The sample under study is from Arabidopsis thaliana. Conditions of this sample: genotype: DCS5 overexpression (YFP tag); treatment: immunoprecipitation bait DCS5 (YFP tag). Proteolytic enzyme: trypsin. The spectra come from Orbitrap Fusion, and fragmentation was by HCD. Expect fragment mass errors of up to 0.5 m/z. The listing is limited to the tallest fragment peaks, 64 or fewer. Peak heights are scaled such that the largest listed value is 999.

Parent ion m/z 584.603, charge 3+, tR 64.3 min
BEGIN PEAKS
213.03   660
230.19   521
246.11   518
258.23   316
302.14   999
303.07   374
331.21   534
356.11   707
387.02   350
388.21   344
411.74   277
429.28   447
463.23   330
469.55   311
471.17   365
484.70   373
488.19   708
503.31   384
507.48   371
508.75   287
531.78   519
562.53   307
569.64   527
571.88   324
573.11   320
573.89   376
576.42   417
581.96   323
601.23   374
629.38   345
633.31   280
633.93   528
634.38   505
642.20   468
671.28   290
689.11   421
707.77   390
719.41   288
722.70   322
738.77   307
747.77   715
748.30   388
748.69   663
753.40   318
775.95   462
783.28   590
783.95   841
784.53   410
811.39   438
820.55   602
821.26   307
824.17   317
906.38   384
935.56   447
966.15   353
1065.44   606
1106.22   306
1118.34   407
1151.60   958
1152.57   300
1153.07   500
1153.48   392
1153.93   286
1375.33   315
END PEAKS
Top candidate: WADDLSEDWKEMVK
Confidence: firm
Monoisotopic mass: 1750.7872 Da
Explained intensity: 28%
Backbone bonds with an ion: 8 of 13
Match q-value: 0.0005
Precursor neutral mass: 1750.787 Da
Order not shown by the fragments: S6-E7, K10-M12, V13-K14
Peaks accounted for: 1151.60 (y9); 747.77 (y12++); 488.19 (b4); 820.55 (y6); 783.28 (y13++); 230.19 (a2); 246.11 (y2); 634.38 (y5); 935.56 (y7); 576.42 (y9++); 1118.34 (b9); 601.23 (b5); 258.23 (b2); 1152.57 (y9 isotope); 671.28 (b6-NH3); 633.31 (y10++)